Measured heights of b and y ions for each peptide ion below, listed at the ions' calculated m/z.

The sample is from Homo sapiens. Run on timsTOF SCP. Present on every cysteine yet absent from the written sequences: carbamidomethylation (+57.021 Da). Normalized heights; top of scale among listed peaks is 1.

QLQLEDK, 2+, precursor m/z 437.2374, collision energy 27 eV
[242.150, 0.31] [b2] [262.140, 0.30] [y2] [370.208, 0.32] [b3] [391.182, 0.71] [y3] [483.293, 0.27] [b4]
[504.266, 1.00] [y4] [632.325, 0.90] [y5]

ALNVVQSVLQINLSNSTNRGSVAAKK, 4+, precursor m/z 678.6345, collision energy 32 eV
[398.240, 0.42] [b4] [497.308, 0.39] [b5] [625.367, 0.33] [b6] [660.355, 0.41] [y13^2] [712.399, 0.26] [b7]
[716.897, 0.44] [y14^2] [773.918, 1.00] [y15^2] [811.467, 0.22] [b8] [816.505, 0.16] [y8] [830.460, 0.54] [y16^2]
[894.490, 0.48] [y17^2] [924.551, 0.39] [b9] [951.032, 0.27] [y18^2]

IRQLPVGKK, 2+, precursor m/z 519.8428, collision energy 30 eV
[275.208, 0.91] [y2] [398.251, 0.67] [b3] [511.335, 1.00] [b4] [528.350, 0.44] [y5] [707.456, 0.54] [b6]
[764.478, 0.55] [b7] [892.573, 0.44] [b8]

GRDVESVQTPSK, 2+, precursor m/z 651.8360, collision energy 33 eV
[428.225, 0.86] [b4] [557.268, 0.78] [b5] [644.300, 0.76] [b6] [746.404, 1.00] [y7] [871.427, 0.70] [b8]
[972.474, 0.52] [b9]

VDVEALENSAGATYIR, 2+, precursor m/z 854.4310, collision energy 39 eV
[288.203, 0.49] [y2] [314.171, 0.25] [b3] [443.214, 0.67] [b4] [451.266, 0.36] [y3] [514.251, 1.00] [b5]
[552.314, 0.30] [y4] [623.351, 0.27] [y5] [627.335, 0.29] [b6] [680.373, 0.55] [y6] [751.410, 0.43] [y7]
[756.377, 0.33] [b7] [838.442, 0.20] [y8] [870.420, 0.37] [b8] [952.485, 0.80] [y9] [957.452, 0.68] [b9]
[1028.490, 0.10] [b10] [1081.527, 0.54] [y10] [1194.611, 0.22] [y11] [1257.596, 0.24] [b13] [1265.648, 0.40] [y12]
[1394.691, 0.28] [y13]

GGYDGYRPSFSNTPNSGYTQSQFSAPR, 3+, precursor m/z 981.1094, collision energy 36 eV
[272.172, 0.56] [y2] [278.114, 0.33] [b3] [343.209, 0.14] [y3] [393.140, 0.28] [b4] [430.241, 0.36] [y4]
[577.309, 0.32] [y5] [592.788, 0.37] [y10^2] [613.225, 0.06] [b6] [621.299, 0.27] [y11^2] [651.281, 0.21] [b12^2]
[664.815, 0.16] [y12^2] [701.805, 0.36] [b13^2] [705.368, 0.28] [y6] [750.331, 0.46] [b14^2] [769.326, 0.12] [b7]
[770.363, 1.00] [y14^2] [792.400, 0.26] [y7] [807.353, 0.26] [b15^2] [820.887, 0.24] [y15^2] [850.869, 0.30] [b16^2]
[877.908, 0.29] [y16^2] [879.379, 0.37] [b17^2] [920.458, 0.12] [y8] [921.424, 0.33] [y17^2] [953.411, 0.29] [b9]
[960.911, 0.38] [b18^2] [1011.435, 0.48] [b19^2] [1021.506, 0.34] [y9] [1075.464, 0.35] [b20^2] [1087.001, 0.19] [y20^2]
[1100.480, 0.21] [b10] [1118.980, 0.16] [b21^2] [1165.051, 0.26] [y21^2] [1184.569, 0.03] [y10] [1241.591, 0.25] [y11]
[1256.544, 0.23] [b23^2] [1300.060, 0.24] [b24^2] [1328.623, 0.09] [y12] [1335.578, 0.37] [b25^2] [1442.650, 0.22] [y26^2]
[1442.666, 0.11] [y13]

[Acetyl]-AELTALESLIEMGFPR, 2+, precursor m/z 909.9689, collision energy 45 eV
[243.098, 0.35] [b2] [272.172, 0.41] [y2] [356.182, 0.69] [b3] [419.240, 1.00] [y3] [457.229, 0.17] [b4]
[476.262, 0.52] [y4] [528.266, 0.41] [b5] [607.302, 0.78] [y5] [641.350, 0.42] [b6] [736.345, 0.51] [y6]
[770.393, 0.39] [b7] [849.429, 0.60] [y7] [857.425, 0.15] [b8] [962.513, 0.32] [y8] [970.509, 0.76] [b9]
[1049.545, 0.27] [y9] [1291.672, 0.25] [y11] [1362.709, 0.34] [y12]

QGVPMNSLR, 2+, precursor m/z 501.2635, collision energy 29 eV
[285.156, 0.35] [b3] [288.203, 0.09] [y2] [375.235, 0.18] [y3] [382.208, 0.08] [b4] [489.278, 0.16] [y4]
[620.318, 0.45] [y5] [717.371, 1.00] [y6] [816.440, 0.19] [y7] [873.461, 0.17] [y8]

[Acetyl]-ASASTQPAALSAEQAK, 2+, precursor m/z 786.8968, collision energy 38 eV
[272.124, 0.68] [b3] [346.208, 0.27] [y3] [359.156, 0.74] [b4] [460.204, 0.60] [b5] [475.251, 0.95] [y4]
[546.288, 0.70] [y5] [588.262, 0.35] [b6] [633.320, 0.72] [y6] [685.315, 0.81] [b7] [746.404, 0.74] [y7]
[756.352, 0.17] [b8] [817.441, 0.57] [y8] [888.479, 0.73] [y9] [940.473, 0.58] [b10] [985.531, 1.00] [y10]
[1098.543, 0.52] [b12] [1113.590, 0.40] [y11] [1214.638, 0.63] [y12]

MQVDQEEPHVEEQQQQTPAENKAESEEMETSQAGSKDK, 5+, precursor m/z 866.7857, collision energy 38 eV
[260.106, 0.65] [b2] [359.175, 0.67] [b3] [410.712, 0.14] [y8^2] [474.202, 0.60] [b4] [534.288, 0.64] [y5]
[602.260, 0.41] [b5] [605.325, 0.47] [y6] [661.788, 0.18] [b11^2] [726.309, 1.00] [b12^2] [854.368, 0.58] [b14^2]
[860.345, 0.27] [b7] [921.464, 0.47] [y9] [984.944, 0.52] [y18^2] [1050.506, 0.06] [y10] [1312.093, 0.63] [y24^2]

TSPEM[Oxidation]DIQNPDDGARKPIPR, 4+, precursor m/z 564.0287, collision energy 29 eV
[415.182, 0.30] [b4] [447.785, 0.66] [y8^2] [482.309, 0.58] [y4] [505.299, 0.86] [y9^2] [562.218, 0.27] [b5]
[562.812, 0.30] [y10^2] [610.404, 0.19] [y5] [611.339, 1.00] [y11^2] [668.360, 0.40] [y12^2] [677.245, 0.37] [b6]
[732.389, 0.96] [y13^2] [790.329, 0.27] [b7] [846.445, 0.49] [y15^2] [894.563, 0.20] [y8] [918.387, 0.24] [b8]
[919.963, 0.25] [y16^2]

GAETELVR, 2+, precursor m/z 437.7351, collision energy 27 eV
[274.187, 1.00] [y2] [359.156, 0.05] [b4] [387.271, 0.74] [y3] [488.199, 0.26] [b5] [516.314, 0.78] [y4]
[601.283, 0.87] [b6] [617.362, 0.88] [y5] [746.404, 0.80] [y6]

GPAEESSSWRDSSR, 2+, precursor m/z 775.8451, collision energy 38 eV
[349.183, 0.98] [y3] [464.210, 1.00] [y4] [620.311, 0.92] [y5] [806.390, 0.75] [y6] [1196.529, 0.57] [y10]

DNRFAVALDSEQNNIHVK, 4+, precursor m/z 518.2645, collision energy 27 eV
[246.181, 0.43] [y2] [352.180, 0.53] [b6^2] [444.240, 1.00] [b8^2] [496.324, 0.21] [y4] [501.754, 0.71] [b9^2]
[533.247, 0.34] [b4] [592.289, 0.62] [y10^2] [604.284, 0.35] [b5] [610.367, 0.50] [y5] [703.352, 0.69] [b6]
[724.410, 0.56] [y6] [774.389, 0.42] [b7] [852.469, 0.44] [y7] [981.511, 0.28] [y8] [1002.500, 0.62] [b9]